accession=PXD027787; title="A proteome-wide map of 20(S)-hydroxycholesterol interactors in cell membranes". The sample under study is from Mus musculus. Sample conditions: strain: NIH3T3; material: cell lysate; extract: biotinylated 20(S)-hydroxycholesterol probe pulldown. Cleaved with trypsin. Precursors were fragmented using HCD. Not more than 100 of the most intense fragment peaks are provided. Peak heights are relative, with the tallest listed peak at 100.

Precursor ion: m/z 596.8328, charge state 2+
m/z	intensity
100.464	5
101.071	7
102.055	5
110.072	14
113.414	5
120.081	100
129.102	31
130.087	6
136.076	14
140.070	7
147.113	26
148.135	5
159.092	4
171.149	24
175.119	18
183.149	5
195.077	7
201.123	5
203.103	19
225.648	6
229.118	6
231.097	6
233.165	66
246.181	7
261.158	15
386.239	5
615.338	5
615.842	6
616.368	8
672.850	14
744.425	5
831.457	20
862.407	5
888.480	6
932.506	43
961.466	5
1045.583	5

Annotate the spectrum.
- 101.07: immonium Q
- 102.06: immonium E
- 120.08: immonium F
- 129.10: y1-H2O
- 130.09: y1-NH3
- 147.11: y1
- 201.12: int. EV-CO
- 229.12: int. EV
- 233.17: a2
- 246.18: y2
- 261.16: b2
- 616.37: y5
- 744.43: y6
- 831.46: y7
- 932.51: y8
- 1045.58: y9

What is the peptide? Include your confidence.
  FLTSQLQEVK - 99%

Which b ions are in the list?
b2.

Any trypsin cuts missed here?
Missed sites: 0.

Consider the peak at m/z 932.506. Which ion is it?
That peak, m/z 932.506, is y8: the last 8 residues (TSQLQEVK), charge 1+.